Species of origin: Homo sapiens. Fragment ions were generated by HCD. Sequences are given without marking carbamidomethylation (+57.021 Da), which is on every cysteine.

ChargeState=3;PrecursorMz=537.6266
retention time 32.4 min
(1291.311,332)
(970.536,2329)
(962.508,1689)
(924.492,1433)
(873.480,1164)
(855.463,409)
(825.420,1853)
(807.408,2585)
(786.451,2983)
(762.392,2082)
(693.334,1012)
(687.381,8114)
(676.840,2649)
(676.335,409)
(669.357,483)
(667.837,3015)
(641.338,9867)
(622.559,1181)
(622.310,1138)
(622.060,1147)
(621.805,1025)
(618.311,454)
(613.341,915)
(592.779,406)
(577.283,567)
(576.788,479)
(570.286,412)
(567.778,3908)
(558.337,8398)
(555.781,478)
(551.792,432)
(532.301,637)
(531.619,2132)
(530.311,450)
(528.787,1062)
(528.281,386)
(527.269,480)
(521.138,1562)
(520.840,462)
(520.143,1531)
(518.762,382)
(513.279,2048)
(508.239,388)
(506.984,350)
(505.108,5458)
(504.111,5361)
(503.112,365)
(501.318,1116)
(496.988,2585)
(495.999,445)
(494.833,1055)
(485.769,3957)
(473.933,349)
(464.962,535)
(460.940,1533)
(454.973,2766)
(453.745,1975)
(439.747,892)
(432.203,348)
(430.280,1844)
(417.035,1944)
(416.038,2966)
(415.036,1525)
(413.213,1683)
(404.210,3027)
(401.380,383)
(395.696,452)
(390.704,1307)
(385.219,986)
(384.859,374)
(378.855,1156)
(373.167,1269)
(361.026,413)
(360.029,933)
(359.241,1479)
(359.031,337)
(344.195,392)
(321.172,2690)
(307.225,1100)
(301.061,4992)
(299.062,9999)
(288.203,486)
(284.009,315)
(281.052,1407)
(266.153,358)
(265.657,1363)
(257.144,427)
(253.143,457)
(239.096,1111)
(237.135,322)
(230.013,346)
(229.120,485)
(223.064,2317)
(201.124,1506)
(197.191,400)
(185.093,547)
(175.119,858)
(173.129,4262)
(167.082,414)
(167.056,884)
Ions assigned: 175.119 = y1, 288.203 = y2, 359.241 = y3, 430.280 = y4, 501.318 = y5, 558.337 = y6, 687.381 = y7, 344.195 = y7^2+, 786.451 = y8, 873.480 = y9, 970.536 = y10, 485.769 = y10^2+, 385.219 = b3, 513.279 = b4, 257.144 = b4^2+, 641.338 = b5, 321.172 = b5^2+, 825.420 = b7, 413.213 = b7^2+, 924.492 = b8, 527.269 = b9^2+, 555.781 = b10^2+, 855.463 = y9-H2O, 807.408 = b7-H2O, 404.210 = b7-H2O^2+, 453.745 = b8-H2O^2+, 518.762 = b9-NH3^2+, 618.311 = b12-NH3^2+, 613.341 = a5, 531.619 = precursor-H2O^3+, 167.082 = internal-PS-H2O, 185.093 = internal-PS, 201.124 = internal-VE-CO, 229.120 = internal-VE
Proposed sequence: RVEQQPSVEGAAALR
Assignment confidence: very high
Competing matches: none in contention
Modified residues: none
Matched intensity: 43%
Bonds covered: 12 of 14
From protein: Fanconi anemia core complex-associated protein 20 (FAAP20, Q6NZ36)
Protein positions: 131-145
Measured neutral mass: 1609.858 Da